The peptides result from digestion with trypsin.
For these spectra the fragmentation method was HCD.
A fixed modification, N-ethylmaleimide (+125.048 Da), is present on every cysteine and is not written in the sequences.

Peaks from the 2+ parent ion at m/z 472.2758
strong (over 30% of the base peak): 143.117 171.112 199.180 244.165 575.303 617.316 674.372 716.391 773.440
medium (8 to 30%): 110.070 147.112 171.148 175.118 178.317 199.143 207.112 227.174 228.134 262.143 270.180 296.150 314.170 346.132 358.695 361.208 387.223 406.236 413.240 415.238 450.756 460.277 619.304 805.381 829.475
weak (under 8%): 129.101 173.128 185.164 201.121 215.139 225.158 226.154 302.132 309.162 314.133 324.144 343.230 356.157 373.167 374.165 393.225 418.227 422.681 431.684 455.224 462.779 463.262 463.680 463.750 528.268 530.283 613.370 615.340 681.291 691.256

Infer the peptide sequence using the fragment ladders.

Neutral precursor mass: 942.537 Da, from m/z 472.2758 at charge 2+.

y series from the C-terminal end, starting value H2O + H+ (19.018):
y1 147.112: +128.094 = K
y2 262.143: +115.031 = D
y3 361.208: +99.065 = V
y4 460.277: +99.069 = V
y5 575.303: +115.026 = D
y6 674.372: +99.069 = V
y7 773.440: +99.068 = V
Taking the last y ion from MH+ leaves 170.10 = a gap that fits A + V, or G + L/I (order open)

From a start of one proton (1.007), the b ions read from the N-terminal end:
b2 171.112: +170.105 = a gap that fits A + V, or G + L/I (order open)
b3 270.180: +99.068 = V

Reading, N- to C-terminus: <170.105>VVDVVDK (unresolved stretches are given as masses).

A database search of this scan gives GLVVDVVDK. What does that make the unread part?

- GL: calculated 170.106, observed 170.105
Total: 942.539 Da calculated, 942.537 Da from the precursor.

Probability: 0.99
Assigned peaks: 147.112 y1 | 262.143 y2 | 361.208 y3 | 460.277 y4 | 575.303 y5 | 674.372 y6 | 773.440 y7 | 387.223 y7^2 | 171.112 b2 | 270.180 b3 | 129.101 y1-18 | 143.117 a2 | 171.148 int(VV-28) | 199.143 int(VV) | 314.170 int(VVD) | 413.240 int(VVDV)